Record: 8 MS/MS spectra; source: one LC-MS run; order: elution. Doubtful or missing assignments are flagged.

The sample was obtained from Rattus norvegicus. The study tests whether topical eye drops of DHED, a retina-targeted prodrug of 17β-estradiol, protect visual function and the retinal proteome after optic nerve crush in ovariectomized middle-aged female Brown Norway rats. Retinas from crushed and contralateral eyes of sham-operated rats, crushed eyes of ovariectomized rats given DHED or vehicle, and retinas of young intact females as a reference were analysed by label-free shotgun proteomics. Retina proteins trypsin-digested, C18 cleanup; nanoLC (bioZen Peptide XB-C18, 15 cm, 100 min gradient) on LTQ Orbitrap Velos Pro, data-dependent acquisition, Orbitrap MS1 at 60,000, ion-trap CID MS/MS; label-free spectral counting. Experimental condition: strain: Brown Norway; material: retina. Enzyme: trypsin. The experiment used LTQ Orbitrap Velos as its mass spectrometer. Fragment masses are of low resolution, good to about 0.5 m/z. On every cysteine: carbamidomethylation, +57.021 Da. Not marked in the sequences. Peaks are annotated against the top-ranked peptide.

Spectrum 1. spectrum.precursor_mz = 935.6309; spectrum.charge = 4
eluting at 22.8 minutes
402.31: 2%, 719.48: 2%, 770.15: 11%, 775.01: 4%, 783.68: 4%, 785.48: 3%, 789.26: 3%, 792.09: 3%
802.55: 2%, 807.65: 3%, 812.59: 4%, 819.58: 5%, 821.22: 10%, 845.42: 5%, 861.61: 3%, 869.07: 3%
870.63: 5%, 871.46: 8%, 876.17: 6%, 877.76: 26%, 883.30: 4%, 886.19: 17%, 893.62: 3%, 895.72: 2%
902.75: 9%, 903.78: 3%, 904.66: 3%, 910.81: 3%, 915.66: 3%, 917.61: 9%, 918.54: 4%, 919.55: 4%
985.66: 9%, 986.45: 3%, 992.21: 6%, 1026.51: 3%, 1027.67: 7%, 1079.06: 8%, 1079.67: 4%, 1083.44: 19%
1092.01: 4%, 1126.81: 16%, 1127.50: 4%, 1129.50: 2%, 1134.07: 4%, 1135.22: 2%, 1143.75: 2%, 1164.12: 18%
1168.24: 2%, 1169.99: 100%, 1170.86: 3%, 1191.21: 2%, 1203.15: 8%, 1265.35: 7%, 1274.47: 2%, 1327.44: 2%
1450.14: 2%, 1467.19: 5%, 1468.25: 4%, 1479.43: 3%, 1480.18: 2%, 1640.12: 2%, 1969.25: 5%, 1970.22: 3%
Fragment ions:
mz,ion
886.19,y17^2+
1079.06,y21^2+
1143.75,y22^2+
1265.35,y25^2+
1083.44,b11
985.66,b20^2+
1126.81,b34^3+
1164.12,b35-H2O^3+ or b35-NH3^3+
1169.99,b35^3+ or y23-H2O^2+
Best match: ASSEHNGPMDGQN[Deamidated]GAESSPDPPKGGSQHTDSGEMEVD, long shot or ASSEHN[Deamidated]GPMDGQNGAESSPDPPKGGSQHTDSGEMEVD, long shot or ASSEHNGPMDGQNGAESSPDPPKGGSQ[Deamidated]HTDSGEMEVD, long shot

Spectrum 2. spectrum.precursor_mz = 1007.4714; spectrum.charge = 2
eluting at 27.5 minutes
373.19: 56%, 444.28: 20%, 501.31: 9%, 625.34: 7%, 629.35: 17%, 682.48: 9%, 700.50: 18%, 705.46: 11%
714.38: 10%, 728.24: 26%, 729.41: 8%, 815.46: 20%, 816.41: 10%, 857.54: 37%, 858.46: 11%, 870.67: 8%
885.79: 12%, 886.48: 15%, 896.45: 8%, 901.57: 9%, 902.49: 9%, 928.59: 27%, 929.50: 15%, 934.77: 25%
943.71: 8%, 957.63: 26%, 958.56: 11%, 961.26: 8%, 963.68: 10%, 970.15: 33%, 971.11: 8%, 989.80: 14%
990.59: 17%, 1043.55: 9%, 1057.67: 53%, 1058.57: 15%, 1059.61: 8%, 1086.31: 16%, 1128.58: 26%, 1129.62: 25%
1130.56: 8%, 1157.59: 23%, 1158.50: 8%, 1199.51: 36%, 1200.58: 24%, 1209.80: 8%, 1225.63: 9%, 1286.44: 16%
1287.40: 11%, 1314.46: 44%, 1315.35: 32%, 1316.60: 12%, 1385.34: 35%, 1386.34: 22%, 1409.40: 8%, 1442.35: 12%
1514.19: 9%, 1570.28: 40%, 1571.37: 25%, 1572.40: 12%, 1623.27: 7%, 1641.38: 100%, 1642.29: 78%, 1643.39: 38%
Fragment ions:
mz,ion
373.19,y4
444.28,y5
815.46,y9
886.48,y10
957.63,y11
1086.31,y12
1157.59,y13
1286.44,y14
501.31,b5
728.24,b7
857.54,b8
928.59,b9
1057.67,b10
1128.58,b11
1199.51,b12
1314.46,b13
970.15,b20^2+
629.35,y7 or b6
700.50,y8 or a7
1385.34,y15 or b14
729.41,b7 M+1
816.41,y9 M+1
858.46,b8 M+1
929.50,b9 M+1
958.56,y11 M+1
1058.57,b10 M+1
1158.50,y13 M+1
1200.58,b12 M+1
1287.40,y14 M+1
1315.35,b13 M+1
Best match: LGKSN[Deamidated]QVEAEAADAGQAPEAG, likely or LGKSNQ[Deamidated]VEAEAADAGQAPEAG, long shot

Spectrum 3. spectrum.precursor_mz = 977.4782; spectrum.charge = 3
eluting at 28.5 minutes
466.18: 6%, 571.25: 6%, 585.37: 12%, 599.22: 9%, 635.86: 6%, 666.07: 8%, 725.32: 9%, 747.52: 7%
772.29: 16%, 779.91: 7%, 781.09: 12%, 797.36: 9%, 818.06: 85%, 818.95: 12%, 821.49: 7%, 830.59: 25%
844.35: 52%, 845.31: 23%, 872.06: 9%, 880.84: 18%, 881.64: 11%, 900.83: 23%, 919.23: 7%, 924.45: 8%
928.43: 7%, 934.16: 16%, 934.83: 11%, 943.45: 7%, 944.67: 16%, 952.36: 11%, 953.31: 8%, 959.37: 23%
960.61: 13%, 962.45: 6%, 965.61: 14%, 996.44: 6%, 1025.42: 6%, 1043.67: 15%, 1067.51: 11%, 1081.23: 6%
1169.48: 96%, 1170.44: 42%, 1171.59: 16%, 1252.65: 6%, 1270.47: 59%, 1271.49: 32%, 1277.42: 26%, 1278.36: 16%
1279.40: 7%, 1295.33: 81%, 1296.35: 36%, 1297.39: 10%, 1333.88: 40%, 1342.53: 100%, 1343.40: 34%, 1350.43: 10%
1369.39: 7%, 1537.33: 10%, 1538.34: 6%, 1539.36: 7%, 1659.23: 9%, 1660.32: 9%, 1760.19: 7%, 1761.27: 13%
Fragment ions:
mz,ion
747.52,y6
844.35,y7
943.45,y8
1169.48,y10
585.37,y10^2+
1270.47,y11
635.86,y11^2+
818.06,y15^2+
1067.51,y20^2+
1350.43,y25^2+
934.16,y26^3+
571.25,b5
797.36,b7
1295.33,b12
830.59,b16^2+
880.84,b17^2+
1043.67,b20^2+
1342.53,b25^2+
919.23,b26^3+
1252.65,y11-H2O
1277.42,b12-H2O
821.49,b16-H2O^2+
872.06,b17-H2O^2+
772.29,b15-NH3^2+ or b15-H2O^2+
781.09,b15^2+ or y22-H2O^3+
845.31,y7 M+1
1170.44,y10 M+1
1271.49,y11 M+1
1278.36,b12-H2O M+1
1296.35,b12 M+1
Best match: ETPSRPETGPNEPPAVTPEVPKEEDAR with an M+1 precursor, very likely

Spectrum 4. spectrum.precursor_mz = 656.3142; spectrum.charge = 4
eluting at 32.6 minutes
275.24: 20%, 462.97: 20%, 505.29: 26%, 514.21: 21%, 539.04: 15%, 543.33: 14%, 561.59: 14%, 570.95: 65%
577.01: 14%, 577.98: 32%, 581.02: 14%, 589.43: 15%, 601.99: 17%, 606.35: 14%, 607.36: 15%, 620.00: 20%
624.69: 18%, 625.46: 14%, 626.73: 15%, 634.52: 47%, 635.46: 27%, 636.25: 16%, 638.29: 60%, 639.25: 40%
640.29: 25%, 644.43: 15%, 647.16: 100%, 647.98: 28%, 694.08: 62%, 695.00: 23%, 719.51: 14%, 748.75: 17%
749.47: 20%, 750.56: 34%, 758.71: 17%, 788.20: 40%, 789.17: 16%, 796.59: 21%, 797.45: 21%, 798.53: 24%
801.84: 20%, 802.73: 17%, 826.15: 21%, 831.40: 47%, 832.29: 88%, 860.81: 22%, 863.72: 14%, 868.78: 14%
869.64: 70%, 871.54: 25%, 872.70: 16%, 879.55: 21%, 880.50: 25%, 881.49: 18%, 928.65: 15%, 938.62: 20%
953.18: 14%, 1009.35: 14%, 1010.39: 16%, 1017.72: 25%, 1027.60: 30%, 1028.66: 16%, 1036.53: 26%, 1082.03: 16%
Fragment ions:
mz,ion
505.29,y4
634.52,y5
749.47,y6
694.08,y11^2+
750.56,y12^2+
871.54,y14^2+
953.18,y15^2+
1017.72,y16^2+
788.20,y19^3+
880.50,b7
881.49,b7 M+1
Best match: KMSIQEYELIHQDKEDEGCLR with an M+1 precursor, near certain

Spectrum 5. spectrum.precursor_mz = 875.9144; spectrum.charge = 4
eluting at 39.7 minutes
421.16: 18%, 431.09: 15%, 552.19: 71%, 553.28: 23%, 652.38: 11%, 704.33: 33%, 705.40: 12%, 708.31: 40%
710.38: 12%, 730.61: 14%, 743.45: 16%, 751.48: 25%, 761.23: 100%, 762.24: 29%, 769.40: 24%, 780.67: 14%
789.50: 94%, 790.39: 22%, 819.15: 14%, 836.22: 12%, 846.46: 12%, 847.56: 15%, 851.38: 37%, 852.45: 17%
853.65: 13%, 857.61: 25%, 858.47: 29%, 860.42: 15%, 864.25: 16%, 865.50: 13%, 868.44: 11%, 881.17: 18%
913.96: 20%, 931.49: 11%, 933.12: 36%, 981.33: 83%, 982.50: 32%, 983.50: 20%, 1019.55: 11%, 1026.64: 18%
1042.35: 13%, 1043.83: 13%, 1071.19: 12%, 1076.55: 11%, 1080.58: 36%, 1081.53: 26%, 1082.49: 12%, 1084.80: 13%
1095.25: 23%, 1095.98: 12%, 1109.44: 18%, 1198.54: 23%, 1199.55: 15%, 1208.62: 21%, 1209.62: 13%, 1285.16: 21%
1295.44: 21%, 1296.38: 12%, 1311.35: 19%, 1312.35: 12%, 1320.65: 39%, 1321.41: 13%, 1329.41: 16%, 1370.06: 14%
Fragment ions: -
Best match: none found

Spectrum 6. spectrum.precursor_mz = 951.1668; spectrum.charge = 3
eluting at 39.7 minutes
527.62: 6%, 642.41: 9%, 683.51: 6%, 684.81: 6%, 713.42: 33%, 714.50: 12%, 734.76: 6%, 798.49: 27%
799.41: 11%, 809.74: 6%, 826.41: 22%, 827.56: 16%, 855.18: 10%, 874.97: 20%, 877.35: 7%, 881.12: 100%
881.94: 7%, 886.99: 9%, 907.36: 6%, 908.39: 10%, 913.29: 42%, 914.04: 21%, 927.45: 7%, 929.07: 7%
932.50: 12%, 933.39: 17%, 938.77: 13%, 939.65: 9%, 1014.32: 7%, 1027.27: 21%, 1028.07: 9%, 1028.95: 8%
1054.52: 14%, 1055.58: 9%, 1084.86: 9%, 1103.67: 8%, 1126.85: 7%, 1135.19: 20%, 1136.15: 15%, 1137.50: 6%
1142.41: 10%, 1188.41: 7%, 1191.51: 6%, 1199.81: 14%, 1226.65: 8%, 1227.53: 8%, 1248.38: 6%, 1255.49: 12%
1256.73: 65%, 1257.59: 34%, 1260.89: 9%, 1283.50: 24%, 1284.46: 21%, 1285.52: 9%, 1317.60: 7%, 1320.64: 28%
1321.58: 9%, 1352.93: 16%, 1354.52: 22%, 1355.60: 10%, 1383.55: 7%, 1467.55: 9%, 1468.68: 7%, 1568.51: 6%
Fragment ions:
mz,ion
713.42,y6
826.41,y7
1054.52,y9
527.62,y9^2+
1226.65,y11
1283.50,y12
1354.52,y13
1467.55,y14
855.18,y16^2+
1027.27,y19^2+
1084.86,y20^2+
1135.19,y21^2+
1199.81,y22^2+
1256.73,y23^2+
1320.64,y24^2+
881.12,y24^3+
913.29,y25^3+
927.45,b8
1014.32,b9
1142.41,b10
1255.49,b11
1383.55,b12
1260.89,b23^2+
1352.93,b25^2+
642.41,y12^2+ or y18^3+
798.49,y15^2+ or b7
714.50,y6 M+1
1055.58,y9 M+1
1284.46,y12 M+1
1355.60,y13 M+1
1468.68,y14 M+1
Best match: LPKNETDESQIQLAGGDVELPRELAK with an M+1 precursor, near certain

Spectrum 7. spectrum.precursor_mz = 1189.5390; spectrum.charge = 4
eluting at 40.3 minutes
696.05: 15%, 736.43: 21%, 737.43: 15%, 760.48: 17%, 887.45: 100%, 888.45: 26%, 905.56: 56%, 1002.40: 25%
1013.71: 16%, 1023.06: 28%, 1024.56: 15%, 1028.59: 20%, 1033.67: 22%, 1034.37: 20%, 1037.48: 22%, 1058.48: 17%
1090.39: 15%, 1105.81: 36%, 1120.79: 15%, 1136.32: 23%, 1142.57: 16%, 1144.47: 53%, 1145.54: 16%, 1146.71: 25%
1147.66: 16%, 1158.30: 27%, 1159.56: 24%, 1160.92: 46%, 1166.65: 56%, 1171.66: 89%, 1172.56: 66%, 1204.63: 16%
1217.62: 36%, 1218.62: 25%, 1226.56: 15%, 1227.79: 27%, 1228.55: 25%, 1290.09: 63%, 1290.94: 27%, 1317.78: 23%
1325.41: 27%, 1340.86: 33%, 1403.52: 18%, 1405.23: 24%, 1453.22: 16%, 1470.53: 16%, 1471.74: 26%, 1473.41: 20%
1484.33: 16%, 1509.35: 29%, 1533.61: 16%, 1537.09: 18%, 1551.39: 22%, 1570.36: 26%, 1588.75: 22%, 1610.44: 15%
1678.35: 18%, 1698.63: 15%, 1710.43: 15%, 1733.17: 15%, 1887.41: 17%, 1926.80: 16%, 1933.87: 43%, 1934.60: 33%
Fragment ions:
mz,ion
887.45,y7
1002.40,y8
1144.47,y10
1158.30,y20^2+
1226.56,y21^2+
1453.22,y25^2+
736.43,b6
1058.48,b9
1570.36,b26^2+
1698.63,b28^2+
1166.65,b29^3+
1934.60,b33^2+
1290.09,b33^3+
1926.80,y17-H2O
1217.62,y21-H2O^2+
1470.53,b24^2+ or y13-NH3
888.45,y7 M+1
1145.54,y10 M+1
Best match: RADYETPPQETCIQCTSQHHALWEEAQETLAADPTCPERK with an M+1 precursor, near certain

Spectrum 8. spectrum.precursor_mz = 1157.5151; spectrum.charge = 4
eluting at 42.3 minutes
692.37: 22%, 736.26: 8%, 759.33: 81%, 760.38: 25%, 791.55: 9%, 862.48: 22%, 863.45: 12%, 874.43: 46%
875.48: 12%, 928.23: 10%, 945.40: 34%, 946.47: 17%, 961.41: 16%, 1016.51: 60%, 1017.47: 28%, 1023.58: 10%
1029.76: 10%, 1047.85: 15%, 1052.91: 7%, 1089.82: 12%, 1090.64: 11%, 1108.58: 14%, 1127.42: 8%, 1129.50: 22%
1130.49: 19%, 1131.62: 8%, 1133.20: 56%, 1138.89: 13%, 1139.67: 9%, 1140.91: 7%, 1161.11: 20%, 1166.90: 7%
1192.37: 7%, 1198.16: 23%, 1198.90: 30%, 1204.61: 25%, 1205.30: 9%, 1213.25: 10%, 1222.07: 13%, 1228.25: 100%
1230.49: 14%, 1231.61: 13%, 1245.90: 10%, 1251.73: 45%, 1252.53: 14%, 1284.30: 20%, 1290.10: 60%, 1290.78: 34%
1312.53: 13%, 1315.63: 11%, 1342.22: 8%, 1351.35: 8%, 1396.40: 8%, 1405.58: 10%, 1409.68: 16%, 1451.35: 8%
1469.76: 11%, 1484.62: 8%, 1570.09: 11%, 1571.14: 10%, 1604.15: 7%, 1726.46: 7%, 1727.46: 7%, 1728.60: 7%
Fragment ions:
mz,ion
759.33,y6
874.43,y7
945.40,y8
1016.51,y9
1129.50,y10
1230.49,y11
736.26,b6
1312.53,b22^2+
1405.58,b23^2+
1570.09,b26^2+
1133.20,b28^3+
1228.25,b31^3+
1251.73,b32^3+
1290.10,b33^3+
760.38,y6 M+1
875.48,y7 M+1
946.47,y8 M+1
1017.47,y9 M+1
1130.49,y10 M+1
1231.61,y11 M+1
Best match: RADYETPPQETCIQCTSQHHALWEEAQETLAADPTCPER with an M+1 precursor, very likely